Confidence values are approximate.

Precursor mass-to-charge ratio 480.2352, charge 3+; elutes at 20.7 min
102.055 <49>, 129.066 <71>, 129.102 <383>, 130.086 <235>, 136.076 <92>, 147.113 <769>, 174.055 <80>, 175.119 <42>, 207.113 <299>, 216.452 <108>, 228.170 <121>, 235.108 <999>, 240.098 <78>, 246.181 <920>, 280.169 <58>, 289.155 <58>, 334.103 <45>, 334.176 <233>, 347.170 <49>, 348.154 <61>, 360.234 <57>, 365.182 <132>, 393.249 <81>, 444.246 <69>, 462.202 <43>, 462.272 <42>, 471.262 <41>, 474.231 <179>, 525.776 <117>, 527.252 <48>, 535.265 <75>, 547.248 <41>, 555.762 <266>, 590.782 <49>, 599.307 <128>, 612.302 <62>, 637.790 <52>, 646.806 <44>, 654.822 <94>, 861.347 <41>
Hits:
1. QSLGNSQREYEK (probable)
Elemental formula: C59H95N19O23; Calculated monoisotopic mass: 1437.6848 Da; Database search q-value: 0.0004; Protein's organism: Mus musculus; Neutral mass: 1437.684 Da
Peak labels:
y1	147.11
y1-H2O	129.10
y9++	555.76
y1-NH3	130.09
precursor-H2O+++	474.23
imm Y	136.08
y10++	612.30
b11-H2O++	637.79
imm E	102.06
y8++	527.25
y9-NH3++	547.25

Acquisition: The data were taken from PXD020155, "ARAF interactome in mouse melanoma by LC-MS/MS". The sample under study is from Mus musculus. Experimental condition: strain: NRAS-mutated mouse melanoma cells; material: cultured melanoma cells; medium: HAM F-12 with 10% fetal bovine serum; extract: anti-ARAF immunoprecipitation, on-bead tryptic digest. Digestion of the proteins employed trypsin. Fragment spectra were generated by HCD and measured on Q Exactive HF-X.